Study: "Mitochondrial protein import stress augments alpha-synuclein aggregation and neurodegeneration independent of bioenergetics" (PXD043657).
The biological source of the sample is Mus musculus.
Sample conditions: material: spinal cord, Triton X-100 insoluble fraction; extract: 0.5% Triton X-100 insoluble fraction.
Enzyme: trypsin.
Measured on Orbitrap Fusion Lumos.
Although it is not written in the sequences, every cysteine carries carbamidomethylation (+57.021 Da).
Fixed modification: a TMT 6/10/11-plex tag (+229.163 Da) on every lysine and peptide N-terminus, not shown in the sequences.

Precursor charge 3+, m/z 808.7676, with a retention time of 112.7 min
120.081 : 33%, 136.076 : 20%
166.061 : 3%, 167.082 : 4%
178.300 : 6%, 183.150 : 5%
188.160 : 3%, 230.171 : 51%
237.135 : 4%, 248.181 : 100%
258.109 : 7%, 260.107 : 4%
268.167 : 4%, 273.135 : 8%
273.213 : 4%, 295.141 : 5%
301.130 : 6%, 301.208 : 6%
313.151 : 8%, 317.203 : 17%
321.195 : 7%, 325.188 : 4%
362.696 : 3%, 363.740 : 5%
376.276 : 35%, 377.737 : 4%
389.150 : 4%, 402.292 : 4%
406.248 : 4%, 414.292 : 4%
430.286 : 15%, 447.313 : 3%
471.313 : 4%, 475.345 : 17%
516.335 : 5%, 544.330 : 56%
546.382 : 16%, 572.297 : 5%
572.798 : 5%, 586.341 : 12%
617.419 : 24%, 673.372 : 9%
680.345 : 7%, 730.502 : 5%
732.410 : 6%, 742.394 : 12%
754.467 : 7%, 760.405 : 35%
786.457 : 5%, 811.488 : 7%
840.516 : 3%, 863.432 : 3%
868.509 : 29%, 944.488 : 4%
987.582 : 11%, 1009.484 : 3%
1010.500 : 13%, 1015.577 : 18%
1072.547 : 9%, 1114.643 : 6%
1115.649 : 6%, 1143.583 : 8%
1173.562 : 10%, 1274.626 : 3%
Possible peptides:
  ALGDSSPSQAMQEYIAAVK (confident, 99%)
Mods: only the fixed ones | Elemental formula: C100[13C]8H176N24[15N]2O34S | Precursor error: +1.6 ppm | Bonds covered: 15 of 18 | Neutral mass: 2423.281 Da | Order taken from the database: P7-S8, Q12-Y14
Fragment assignments:
- imm. Y, 136.076
- cleaved tag, 230.171
- a1+, 273.213
- int. PSQ-H2O, 295.141
- b1+, 301.208
- int. PSQ, 313.151
- y1+, 376.276
- int. MQE, 389.150
- b2+, 414.292
- b3+, 471.313
- y2+, 475.345
- y3+, 546.382
- b4+, 586.341
- y4+, 617.419
- b5+, 673.372
- y5+, 730.502
- a6+, 732.410
- b6-H2O+, 742.394
- b6+, 760.405
- b8+, 944.488
- b9+, 1072.547
- b10+, 1143.583
- b11+, 1274.626